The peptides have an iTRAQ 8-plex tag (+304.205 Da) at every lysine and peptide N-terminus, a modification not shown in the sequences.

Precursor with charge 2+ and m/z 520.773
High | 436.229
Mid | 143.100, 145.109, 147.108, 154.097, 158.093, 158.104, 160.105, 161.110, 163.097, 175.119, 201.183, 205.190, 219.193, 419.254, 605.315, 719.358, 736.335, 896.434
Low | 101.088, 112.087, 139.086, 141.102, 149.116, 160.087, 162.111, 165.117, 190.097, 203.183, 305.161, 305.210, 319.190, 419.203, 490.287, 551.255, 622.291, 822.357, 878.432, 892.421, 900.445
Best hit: NADGGFR (confidence 0.99)
Modifications: only the fixed ones
Calculated monoisotopic mass: 1039.5354 Da
Cleavages seen: 5 of 6
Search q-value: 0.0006
Measured neutral mass: 1039.531 Da
Residues the ladder does not order: none
Marked peaks: 112.09 is imm(R-NH3) | 158.09 is y1-NH3 | 175.12 is y1 | 305.16 is y2-NH3 | 305.21 is cleaved tag | 419.20 is y4-NH3 | 419.25 is b1 | 436.23 is y4 | 490.29 is b2 | 551.26 is y5 | 605.32 is b3 | 622.29 is y6 | 719.36 is b5

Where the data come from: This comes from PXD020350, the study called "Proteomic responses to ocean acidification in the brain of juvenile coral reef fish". Source organism: Acanthochromis polyacanthus. Experimental condition: material: whole brain; time: juvenile, 5 weeks old; extract: protein, tryptic peptides, SCX fractionated; mixed channels: control and elevated CO2 (short-term, long-term, inter-generational) for sensitive and tolerant parental phenotypes. Proteins were subjected to digestion with trypsin. The instrument in this experiment was Q Exactive HF.